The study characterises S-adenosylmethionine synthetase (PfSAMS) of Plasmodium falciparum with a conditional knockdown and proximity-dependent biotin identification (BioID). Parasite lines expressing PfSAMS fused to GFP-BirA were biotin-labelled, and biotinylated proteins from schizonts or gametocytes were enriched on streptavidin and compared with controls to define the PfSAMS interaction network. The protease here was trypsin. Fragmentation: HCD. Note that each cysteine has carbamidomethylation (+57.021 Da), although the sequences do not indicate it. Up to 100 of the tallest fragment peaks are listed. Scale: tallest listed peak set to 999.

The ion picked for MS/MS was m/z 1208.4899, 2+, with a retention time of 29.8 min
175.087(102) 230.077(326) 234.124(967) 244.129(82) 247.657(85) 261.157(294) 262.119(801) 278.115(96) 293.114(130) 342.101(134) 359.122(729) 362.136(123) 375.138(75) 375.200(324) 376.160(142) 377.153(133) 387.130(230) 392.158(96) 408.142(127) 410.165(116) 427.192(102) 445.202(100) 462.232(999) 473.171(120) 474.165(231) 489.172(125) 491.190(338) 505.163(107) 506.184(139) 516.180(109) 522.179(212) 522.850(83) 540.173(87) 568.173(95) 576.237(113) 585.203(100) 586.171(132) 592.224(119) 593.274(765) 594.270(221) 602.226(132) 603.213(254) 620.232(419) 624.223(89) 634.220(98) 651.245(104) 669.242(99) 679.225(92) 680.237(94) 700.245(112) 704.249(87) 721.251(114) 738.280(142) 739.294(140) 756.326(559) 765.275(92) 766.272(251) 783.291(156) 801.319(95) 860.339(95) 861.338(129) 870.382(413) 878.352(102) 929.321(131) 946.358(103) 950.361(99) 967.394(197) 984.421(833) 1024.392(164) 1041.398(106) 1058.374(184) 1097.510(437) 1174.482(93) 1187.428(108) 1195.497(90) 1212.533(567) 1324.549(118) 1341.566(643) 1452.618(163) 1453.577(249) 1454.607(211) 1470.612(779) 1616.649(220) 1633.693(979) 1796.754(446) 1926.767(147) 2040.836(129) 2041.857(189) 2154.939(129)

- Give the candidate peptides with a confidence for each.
  NFNDEYYEEDINNYMSNNK (near certain, 99%)

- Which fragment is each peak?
  y2+ 261.157 | y3+ 375.200 | y4+ 462.232 | y5+ 593.274 | y6+ 756.326 | y7+ 870.382 | y8+ 984.421 | y9+ 1097.510 | y10+ 1212.533 | y11+ 1341.566 | y12+ 1470.612 | y13+ 1633.693 | y14+ 1796.754 | y16+ 2040.836 | b2+ 262.119 | b3+ 376.160 | b4+ 491.190 | b5+ 620.232 | b6+ 783.291 | b7+ 946.358 | y2-NH3+ 244.129 | y4-NH3+ 445.202 | y5-NH3+ 576.237 | y8-NH3+ 967.394 | y10-NH3+ 1195.497 | y11-NH3+ 1324.549 | y12-H2O+ 1452.618 | y12-NH3+ 1453.577 | y13-NH3+ 1616.649 | b4-H2O+ 473.171 | b4-NH3+ 474.165 | b5-H2O+ 602.226 | b5-NH3+ 603.213 | b6-H2O+ 765.275 | b6-NH3+ 766.272 | b7-NH3+ 929.321 | b8-NH3+ 1058.374 | b9-NH3+ 1187.428 | a2+ 234.124 | internal ND 230.077 | internal NY 278.115 | internal EY 293.114 | internal NDE 359.122 | internal NNY 392.158 | internal DEY 408.142 | y16+ M+1 2041.857

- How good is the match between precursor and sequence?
  Error in ppm: +2.3 (calculated m/z 1208.4871).